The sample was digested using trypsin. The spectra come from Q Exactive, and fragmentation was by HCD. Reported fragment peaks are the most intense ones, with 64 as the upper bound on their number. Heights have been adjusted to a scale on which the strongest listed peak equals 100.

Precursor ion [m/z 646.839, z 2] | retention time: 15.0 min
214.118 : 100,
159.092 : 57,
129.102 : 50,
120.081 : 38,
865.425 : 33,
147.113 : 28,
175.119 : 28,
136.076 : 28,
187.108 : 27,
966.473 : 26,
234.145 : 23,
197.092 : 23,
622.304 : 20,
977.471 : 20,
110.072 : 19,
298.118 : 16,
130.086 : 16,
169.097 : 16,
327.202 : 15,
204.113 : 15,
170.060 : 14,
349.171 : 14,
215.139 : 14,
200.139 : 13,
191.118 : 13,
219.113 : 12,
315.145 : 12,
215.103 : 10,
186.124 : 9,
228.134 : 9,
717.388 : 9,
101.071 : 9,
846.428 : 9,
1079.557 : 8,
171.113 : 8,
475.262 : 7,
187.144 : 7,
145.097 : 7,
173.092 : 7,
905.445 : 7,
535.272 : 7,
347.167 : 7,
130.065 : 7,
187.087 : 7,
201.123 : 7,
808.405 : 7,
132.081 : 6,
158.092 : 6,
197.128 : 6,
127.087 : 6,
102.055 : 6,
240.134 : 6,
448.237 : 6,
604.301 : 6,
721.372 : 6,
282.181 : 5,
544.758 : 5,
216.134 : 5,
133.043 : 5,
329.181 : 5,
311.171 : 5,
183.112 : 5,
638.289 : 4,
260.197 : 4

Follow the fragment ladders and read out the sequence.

The precursor's neutral mass is 1291.663 Da, given m/z 646.839 and charge 2+.

Start at 19.018 (water plus a proton) and follow the y series from the C-terminus:
y1 147.113: +128.095 = K
y2 234.145: +87.032 = S
y3 349.171: +115.026 = D
y4 448.237: +99.066 = V
y5 535.272: +87.035 = S
y6 622.304: +87.032 = S
y7 721.372: +99.068 = V
y8 808.405: +87.033 = S
y9 865.425: +57.020 = G
y10 966.473: +101.048 = T
y11 1079.557: +113.084 = L/I
From the final y ion to the whole peptide (MH+): 213.11 = a mass that would fit G + R, or N + V

In the b series, reading runs from the N-terminus and begins at a proton (1.007):
b2 214.118: +213.111 = a mass that would fit G + R, or N + V
b3 327.202: +113.084 = L/I

So far the sequence reads (213.111 Da)LTGSVSSVDSK, with masses in place of the unread parts. Leu and Ile weigh the same, so both are written L.

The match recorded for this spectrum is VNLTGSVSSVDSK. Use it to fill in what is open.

The gap of 213.111 is VN, calculated 213.111.
The whole peptide comes to 1291.662 Da, against 1291.663 measured.

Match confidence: confident, 99%
Peak labels: y1-H2O+ at 129.102, y1-NH3+ at 130.086, y1+ at 147.113, a2+ at 186.124, b2-NH3+ at 197.092, b2+ at 214.118, y2-H2O+ at 216.134, y2+ at 234.145, int(NLT-H2O) at 311.171, b3+ at 327.202, int(NLT) at 329.181, y3+ at 349.171, y4+ at 448.237, y5+ at 535.272, y6+ at 622.304, y7+ at 721.372, y8+ at 808.405, y9+ at 865.425, y10+ at 966.473, y11+ at 1079.557